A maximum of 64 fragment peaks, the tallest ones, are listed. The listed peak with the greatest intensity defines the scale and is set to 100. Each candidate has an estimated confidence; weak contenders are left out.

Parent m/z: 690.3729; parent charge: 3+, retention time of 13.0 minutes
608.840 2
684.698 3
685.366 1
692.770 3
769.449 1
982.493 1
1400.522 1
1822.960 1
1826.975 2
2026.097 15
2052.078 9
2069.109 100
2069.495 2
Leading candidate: IELKGIDFK[+43.0058]EDGNILGHK
Posterior probability: 0.30
Precursor neutral mass: 2068.097 Da
Identified fragments: 608.840 = b10^2 | 684.698 = p-NH3^3 | 769.449 = b7 | 982.493 = y9 | 1826.975 = y16 | 2069.109 = p

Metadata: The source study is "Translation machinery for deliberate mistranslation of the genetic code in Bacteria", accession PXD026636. Sampled organism(s): Escherichia coli. Affinity-purified GFP-mCherry from E. coli; reduction, alkylation, trypsin and chymotrypsin digestion; nanoElute nanoLC on 15 cm C18 column, 21 min gradient; timsTOF Pro with trapped ion mobility. Experimental condition: material: affinity-purified GFP-mCherry reporter protein; extract: trypsin and chymotrypsin digest. The peptides come from proteins digested with trypsin. Instrument = timsTOF Pro.